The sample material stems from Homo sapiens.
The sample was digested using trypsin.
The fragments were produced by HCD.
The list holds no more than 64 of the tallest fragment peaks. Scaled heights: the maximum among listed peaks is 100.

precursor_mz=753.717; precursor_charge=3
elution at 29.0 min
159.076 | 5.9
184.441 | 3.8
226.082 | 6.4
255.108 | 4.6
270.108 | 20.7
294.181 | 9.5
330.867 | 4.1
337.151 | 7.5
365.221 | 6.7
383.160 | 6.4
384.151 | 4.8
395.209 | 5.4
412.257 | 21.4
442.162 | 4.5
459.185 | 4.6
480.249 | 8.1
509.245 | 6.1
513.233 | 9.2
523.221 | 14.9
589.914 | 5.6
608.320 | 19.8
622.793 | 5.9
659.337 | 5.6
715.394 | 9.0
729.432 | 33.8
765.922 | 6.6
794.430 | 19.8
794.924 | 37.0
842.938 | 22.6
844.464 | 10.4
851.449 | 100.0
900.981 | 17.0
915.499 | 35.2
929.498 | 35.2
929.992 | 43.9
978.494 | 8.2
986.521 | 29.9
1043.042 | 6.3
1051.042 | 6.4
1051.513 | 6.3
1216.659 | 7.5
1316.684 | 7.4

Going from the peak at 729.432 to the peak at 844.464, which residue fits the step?
Spacing 115.032 -> aspartate (D), residue mass 115.027.

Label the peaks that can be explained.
[(729.432, "y6+"), (365.221, "y6++"), (844.464, "y7+"), (915.499, "y8+"), (608.320, "y11++"), (1316.684, "y12+"), (715.394, "y13++"), (765.922, "y14++"), (794.430, "y15++"), (851.449, "y16++"), (900.981, "y17++"), (929.498, "y18++"), (986.521, "y19++"), (1051.042, "y20++"), (159.076, "b2+"), (459.185, "b5+"), (842.938, "y16-NH3++"), (270.108, "b3-H2O+"), (384.151, "b4-H2O+"), (442.162, "b5-NH3+"), (929.992, "y18++ isotope")]

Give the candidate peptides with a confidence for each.
GTENGVNGTLTSNVADSPRNKK
Posterior probability: 0.99
Also possible: none

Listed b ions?
b2 and b5.

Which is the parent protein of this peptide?
Translocating chain-associated membrane protein 1 (TRAM1, Q15629), residues 349 to 370.

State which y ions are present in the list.
y6, y7, y8, y11, y12, y13, y14, y15, y16, y17, y18, y19 and y20.

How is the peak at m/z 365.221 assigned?
Peak m/z 365.221 -> y6++: the last 6 residues (SPRNKK), charge 2+.